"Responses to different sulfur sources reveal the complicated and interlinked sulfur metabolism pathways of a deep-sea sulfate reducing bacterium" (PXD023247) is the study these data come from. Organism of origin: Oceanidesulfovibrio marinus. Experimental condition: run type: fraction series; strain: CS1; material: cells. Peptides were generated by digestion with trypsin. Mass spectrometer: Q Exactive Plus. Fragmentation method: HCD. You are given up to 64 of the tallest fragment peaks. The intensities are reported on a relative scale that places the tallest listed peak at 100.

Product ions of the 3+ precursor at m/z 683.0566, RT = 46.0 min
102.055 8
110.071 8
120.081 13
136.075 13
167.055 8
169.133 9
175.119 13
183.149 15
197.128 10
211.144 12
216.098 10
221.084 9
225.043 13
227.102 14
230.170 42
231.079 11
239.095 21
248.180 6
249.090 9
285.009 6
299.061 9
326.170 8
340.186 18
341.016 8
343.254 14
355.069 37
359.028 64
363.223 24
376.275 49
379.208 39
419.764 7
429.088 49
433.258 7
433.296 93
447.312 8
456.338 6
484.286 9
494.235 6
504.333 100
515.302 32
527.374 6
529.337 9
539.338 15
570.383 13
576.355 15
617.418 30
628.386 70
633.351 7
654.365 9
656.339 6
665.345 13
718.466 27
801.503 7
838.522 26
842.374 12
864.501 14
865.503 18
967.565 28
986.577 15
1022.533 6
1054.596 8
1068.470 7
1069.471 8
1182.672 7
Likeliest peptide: (+229.16)-GLDLPLESQM(+15.99)TLAGK(+229.16)
Match confidence: 0.98
PTMs: a TMT 6/10/11-plex tag on the N-terminus, oxidation on M10 and a TMT 6/10/11-plex tag on K15
Elemental formula: C84[13C]8H157N19[15N]2O28S
Mass error: +2.1 ppm
Intensity explained: 52%
Bonds covered: 11 of 14
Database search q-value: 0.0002
Protein match: NAD(P)/FAD-dependent oxidoreductase (DQK91_13315, A0A6P1ZG25)
Taxon: Oceanidesulfovibrio marinus
Peaks accounted for: 376.28 [y1], 433.30 [y2], 504.33 [y3], 617.42 [y4], 718.47 [y5], 865.50 [y6], 433.26 [y6 2+], 515.30 [b3], 628.39 [b4], 838.52 [b6], 967.57 [b7], 1054.60 [b8], 801.50 [y6-CH4SO], 183.15 [internal-LP-CO], 211.14 [internal-LP], 216.10 [internal-SQ], 231.08 [internal-M(+15.99)T-H2O], 249.09 [internal-M(+15.99)T], 326.17 [internal-DLP], 340.19 [internal-PLE], 102.06 [E immonium], 230.17 [intact tag]